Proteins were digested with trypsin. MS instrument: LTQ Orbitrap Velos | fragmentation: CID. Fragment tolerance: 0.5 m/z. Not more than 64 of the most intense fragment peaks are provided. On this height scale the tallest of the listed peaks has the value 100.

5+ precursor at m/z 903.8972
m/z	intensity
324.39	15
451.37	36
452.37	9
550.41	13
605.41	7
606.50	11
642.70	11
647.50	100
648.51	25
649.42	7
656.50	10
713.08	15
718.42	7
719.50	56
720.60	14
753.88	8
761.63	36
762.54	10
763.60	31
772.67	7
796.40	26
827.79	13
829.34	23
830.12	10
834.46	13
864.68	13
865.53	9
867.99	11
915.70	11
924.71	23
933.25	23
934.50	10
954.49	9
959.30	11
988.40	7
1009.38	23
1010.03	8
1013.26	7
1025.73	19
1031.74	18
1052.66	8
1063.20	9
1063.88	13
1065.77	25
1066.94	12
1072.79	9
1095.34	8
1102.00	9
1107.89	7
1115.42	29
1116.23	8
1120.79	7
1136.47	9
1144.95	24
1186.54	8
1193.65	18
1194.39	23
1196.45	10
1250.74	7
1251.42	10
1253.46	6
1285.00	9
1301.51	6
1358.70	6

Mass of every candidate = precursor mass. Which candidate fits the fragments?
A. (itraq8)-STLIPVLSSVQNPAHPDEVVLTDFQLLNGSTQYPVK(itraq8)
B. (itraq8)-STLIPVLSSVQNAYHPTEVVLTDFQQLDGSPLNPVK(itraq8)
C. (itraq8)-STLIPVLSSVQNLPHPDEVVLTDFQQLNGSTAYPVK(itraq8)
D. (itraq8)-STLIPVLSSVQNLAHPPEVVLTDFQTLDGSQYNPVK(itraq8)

Candidate D. Count the b and y ions that match: 17 for A, 10 for B, 10 for C and 22 for D.

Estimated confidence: very high, 99%
Annotation: y3 = 647.50 | b4 = 719.50 | y4 = 761.63 | y1 = 451.37 | y11(2+) = 763.60 | y16(2+) = 1065.77 | y3 13C = 648.51 | b15(2+) = 933.25 | b20(2+) = 1193.65 | y10(2+) = 713.08 | y3(2+) = 324.39 | b4 13C = 720.60 | y2 = 550.41 | b6 = 915.70 | b3 = 606.50 | y4 13C = 762.54 | y9(2+) = 656.50 | y1 13C = 452.37 | y6 = 1052.66 | b12(2+) = 772.67